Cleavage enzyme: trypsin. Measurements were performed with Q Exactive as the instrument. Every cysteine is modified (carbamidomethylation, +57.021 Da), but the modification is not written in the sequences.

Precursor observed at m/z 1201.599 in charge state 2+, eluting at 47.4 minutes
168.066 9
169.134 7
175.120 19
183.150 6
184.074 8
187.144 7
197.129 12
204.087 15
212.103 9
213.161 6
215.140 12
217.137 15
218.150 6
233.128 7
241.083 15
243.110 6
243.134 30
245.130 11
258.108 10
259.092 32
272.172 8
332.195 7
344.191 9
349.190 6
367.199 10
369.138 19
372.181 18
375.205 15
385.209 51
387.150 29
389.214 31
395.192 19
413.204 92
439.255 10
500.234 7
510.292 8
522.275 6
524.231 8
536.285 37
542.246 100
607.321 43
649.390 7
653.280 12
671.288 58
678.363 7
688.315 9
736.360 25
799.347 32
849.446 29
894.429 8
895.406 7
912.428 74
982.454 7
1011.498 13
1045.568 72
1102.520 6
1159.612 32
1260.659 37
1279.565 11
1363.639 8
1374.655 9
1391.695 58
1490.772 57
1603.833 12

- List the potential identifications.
  [Gln->pyro-Glu]-QSTLEEQIVMTNPVLEAFGNAK (confidence 99%)

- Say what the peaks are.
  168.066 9 none
169.134 7 internal PV-CO
175.120 19 none
183.150 6 none
184.074 8 none
187.144 7 internal TL-CO
197.129 12 internal PV
204.087 15 none
212.103 9 internal NP
213.161 6 internal IV
215.140 12 internal TL
217.137 15 none
218.150 6 y2
233.128 7 none
241.083 15 internal EE-H2O
243.110 6 internal GNA
243.134 30 internal LE
245.130 11 none
258.108 10 internal EQ
259.092 32 internal EE
272.172 8 none
332.195 7 y3
344.191 9 none
349.190 6 none
367.199 10 none
369.138 19 internal EEQ-H2O
372.181 18 none
375.205 15 none
385.209 51 a4
387.150 29 internal EEQ
389.214 31 y4
395.192 19 b4-H2O
413.204 92 b4
439.255 10 internal PVLE
500.234 7 internal LEEQ
510.292 8 internal PVLEA
522.275 6 none
524.231 8 b5-H2O
536.285 37 y5
542.246 100 b5
607.321 43 y6
649.390 7 none
653.280 12 b6-H2O
671.288 58 b6
678.363 7 none
688.315 9 none
736.360 25 y7
799.347 32 b7
849.446 29 y8
894.429 8 b8-H2O
895.406 7 b8-NH3
912.428 74 b8
982.454 7 none
1011.498 13 b9
1045.568 72 y10
1102.520 6 none
1159.612 32 y11
1260.659 37 y12
1279.565 11 none
1363.639 8 none
1374.655 9 none
1391.695 58 y13
1490.772 57 y14
1603.833 12 none

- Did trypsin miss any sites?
  The peptide contains none.

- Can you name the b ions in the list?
  b4, b5, b6, b7, b8 and b9.